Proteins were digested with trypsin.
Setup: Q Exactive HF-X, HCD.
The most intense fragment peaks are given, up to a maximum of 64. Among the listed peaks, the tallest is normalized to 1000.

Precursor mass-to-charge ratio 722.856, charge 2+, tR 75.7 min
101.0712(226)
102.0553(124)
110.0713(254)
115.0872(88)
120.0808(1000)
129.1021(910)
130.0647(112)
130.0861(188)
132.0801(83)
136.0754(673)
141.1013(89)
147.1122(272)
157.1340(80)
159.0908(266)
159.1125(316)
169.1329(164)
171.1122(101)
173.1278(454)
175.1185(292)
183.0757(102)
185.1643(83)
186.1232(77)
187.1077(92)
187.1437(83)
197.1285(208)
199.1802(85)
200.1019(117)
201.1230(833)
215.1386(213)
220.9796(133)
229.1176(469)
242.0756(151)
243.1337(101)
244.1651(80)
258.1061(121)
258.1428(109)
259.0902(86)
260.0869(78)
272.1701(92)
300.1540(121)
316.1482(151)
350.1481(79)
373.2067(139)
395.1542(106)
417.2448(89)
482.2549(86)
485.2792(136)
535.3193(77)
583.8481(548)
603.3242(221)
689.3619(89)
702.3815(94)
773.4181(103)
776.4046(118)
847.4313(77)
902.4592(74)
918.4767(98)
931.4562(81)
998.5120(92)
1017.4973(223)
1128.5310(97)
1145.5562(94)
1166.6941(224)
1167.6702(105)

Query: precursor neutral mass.
M = (m/z − 1.00728) × 2 = 1443.697 Da.

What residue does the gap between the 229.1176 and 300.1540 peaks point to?
The spacing comes out at 71.0364. That corresponds to alanine (A), residue mass 71.0371.

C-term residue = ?
R (arginine).

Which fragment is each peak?
* 175.12 = y1 +R
* 417.24 = y3 +LE
* 603.32 = y4 +W
* 1017.50 = y8
* 1145.56 = y9 +Q
* 229.12 = b2 +DL
* 300.15 = b3 +A
* 1128.53 = y9-NH3
* 201.12 = a2
* 101.07 = imm Q
* 102.06 = imm E
* 159.09 = imm W

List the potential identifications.
1. DLAQDEAVWLER | almost certain

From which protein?
DNA-3-methyladenine glycosylase (MPG, P29372), residues 235 to 246.

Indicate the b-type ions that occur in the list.
b2 and b3.

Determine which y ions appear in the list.
y1, y3, y4, y8 and y9.

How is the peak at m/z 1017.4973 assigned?
Ion y8 is the peak at m/z 1017.4973: the last 8 residues (DEAVWLER), charge 1+.